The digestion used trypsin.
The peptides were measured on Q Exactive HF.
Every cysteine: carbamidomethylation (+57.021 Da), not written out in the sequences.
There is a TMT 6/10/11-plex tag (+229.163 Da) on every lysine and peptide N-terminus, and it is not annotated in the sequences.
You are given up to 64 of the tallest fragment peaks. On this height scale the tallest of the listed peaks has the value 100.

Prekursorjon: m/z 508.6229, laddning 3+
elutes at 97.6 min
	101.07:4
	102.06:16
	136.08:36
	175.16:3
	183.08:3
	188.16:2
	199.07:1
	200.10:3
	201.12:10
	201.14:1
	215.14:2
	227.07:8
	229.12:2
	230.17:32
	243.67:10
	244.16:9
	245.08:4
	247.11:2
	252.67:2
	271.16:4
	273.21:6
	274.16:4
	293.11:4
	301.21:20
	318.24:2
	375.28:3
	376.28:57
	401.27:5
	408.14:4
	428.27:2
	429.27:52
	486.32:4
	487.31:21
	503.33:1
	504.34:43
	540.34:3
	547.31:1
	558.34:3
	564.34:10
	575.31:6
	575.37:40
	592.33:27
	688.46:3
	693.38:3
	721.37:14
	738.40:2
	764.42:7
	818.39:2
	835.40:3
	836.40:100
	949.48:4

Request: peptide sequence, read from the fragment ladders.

For the precursor at m/z 508.6229 in charge state 3+, the neutral mass is 1522.847 Da.

y ladder as read from the C-terminus, with water plus a proton (19.018) as the base:
y1 376.28: +357.26 = K(+229.16)
y2 504.34: +128.06 = Q
y3 575.37: +71.03 = A
y4 688.46: +113.09 = L/I
How far from the last y ion to MH+? 835.39 = a stretch of undetermined residues

The b-ion series, read from the N-terminus, with a start of 1.007 (one proton):
b1 301.21: +300.20 = A with the terminal +229.16
b2 429.27: +128.06 = Q
b3 592.33: +163.06 = Y
b4 721.37: +129.04 = E
b5 836.40: +115.03 = D
b6 949.48: +113.08 = L/I
Step from the final b ion to the whole peptide (MH+ - H2O): 556.36 = a stretch of undetermined residues

The spectrum matches AQYEDIAQK, whose calculated mass is 1522.840 Da. Caveat: nothing in these steps tells L from I.

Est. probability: 99%
Matched peaks: imm(Q) 101.07 | imm(E) 102.06 | imm(Y) 136.08 | int(AQ) 200.10 | int(DI-CO) 201.12 | int(ED-H2O) 227.07 | int(DI) 229.12 | whole tag 230.17 | y2-NH3 2+ 244.16 | int(ED) 245.08 | y2 2+ 252.67 | a1 273.21 | int(YE) 293.11 | b1 301.21 | y1 376.28 | a2 401.27 | int(YED) 408.14 | b2 429.27 | y2-H2O 486.32 | y2-NH3 487.31 | y2 504.34 | y3-NH3 558.34 | a3 564.34 | b3-NH3 575.31 | y3 575.37 | b3 592.33 | y4 688.46 | a4 693.38 | b4 721.37 | b5-H2O 818.39 | b5 836.40 | b6 949.48